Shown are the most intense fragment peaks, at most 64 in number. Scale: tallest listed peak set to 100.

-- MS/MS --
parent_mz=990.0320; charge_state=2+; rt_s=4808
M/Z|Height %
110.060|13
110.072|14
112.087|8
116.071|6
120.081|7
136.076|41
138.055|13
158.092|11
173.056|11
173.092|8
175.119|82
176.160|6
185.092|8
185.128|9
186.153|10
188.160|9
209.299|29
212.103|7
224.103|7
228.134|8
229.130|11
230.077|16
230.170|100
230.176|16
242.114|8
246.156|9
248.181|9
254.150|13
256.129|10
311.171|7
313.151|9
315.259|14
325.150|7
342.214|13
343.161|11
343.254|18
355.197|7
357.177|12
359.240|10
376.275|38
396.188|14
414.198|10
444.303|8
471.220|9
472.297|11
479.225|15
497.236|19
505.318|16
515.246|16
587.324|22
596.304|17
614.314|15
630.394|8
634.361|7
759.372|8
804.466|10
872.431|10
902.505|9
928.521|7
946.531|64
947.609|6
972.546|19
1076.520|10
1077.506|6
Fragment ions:
376.275: y1 +K(tmt)
505.318: y2 +E
634.361: y3 +Q(deam)
804.466: y5 +AV
343.254: b1 +(tmt)-I
472.297: b2 +E
587.324: b3 +D
872.431: b6 +GNN
1076.520: b8 +FG
315.259: a1
444.303: a2
120.081: imm. F
230.170: tag ion
Sequence: (tmt)-IEDGNNFGVAVQ(deam)EK(tmt)
Confidence in the match: very strong
Molecular formula: C81[13C]8H141N19[15N]2O29
Precursor error: +4.1 ppm
Cleavages seen: 9 of 13
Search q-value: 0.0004
Protein's organism: Homo sapiens
Order not shown by the fragments: G4-N6, F7-G8, A10-V11

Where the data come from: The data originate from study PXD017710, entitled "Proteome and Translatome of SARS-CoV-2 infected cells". The specimen is from Homo sapiens. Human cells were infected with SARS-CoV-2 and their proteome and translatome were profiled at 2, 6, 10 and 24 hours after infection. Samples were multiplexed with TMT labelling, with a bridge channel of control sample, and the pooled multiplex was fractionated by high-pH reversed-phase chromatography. Sample conditions: run type: fraction series; material: cells; fraction: 2. Digestion was done with trypsin. Spectra from Q Exactive HF, fragmentation method HCD.